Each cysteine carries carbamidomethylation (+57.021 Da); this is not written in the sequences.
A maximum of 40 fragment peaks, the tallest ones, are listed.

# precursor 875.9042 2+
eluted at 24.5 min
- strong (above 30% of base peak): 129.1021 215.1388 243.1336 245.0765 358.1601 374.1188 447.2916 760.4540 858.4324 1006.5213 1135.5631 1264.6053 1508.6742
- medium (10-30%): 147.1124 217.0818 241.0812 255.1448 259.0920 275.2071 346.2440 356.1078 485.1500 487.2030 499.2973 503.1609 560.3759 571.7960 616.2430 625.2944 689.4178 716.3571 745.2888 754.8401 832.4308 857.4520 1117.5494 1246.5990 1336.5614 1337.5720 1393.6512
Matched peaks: 1006.5213 y9, 760.4540 y7, 1135.5631 y10, 215.1388 a2, 243.1336 b2, 1508.6742 y13, 358.1601 b3, 1264.6053 y11, 129.1021 y1-H2O, 245.0765 internal ED, 447.2916 y4, 374.1188 internal EDE, 503.1609 internal EDEE, 689.4178 y6, 754.8401 y13++, 259.0920 internal EE, 560.3759 y5, 346.2440 y3, 487.2030 b4, 275.2071 y2, 1393.6512 y12, 147.1124 y1, 616.2430 b5, 745.2888 b6, 1117.5494 y10-H2O, 356.1078 internal EDE-H2O, 217.0818 internal ED-CO, 1246.5990 y11-H2O, 241.0812 internal EE-H2O
Putative peptide: LEDEEEMN(+0.98)AELTAKK, very strong
Molecular formula: C72H119N17O31S; Precursor mass error: -2.3 ppm; Intensity explained: 80%; Bonds covered: 12 of 14; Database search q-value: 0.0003; Observed mass: 1749.794 Da

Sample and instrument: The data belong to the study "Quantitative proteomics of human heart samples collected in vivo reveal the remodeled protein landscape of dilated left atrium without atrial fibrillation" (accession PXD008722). The sample analysed here came from Homo sapiens. Peptides were generated by digestion with trypsin. Which instrument and fragmentation? Q Exactive and HCD.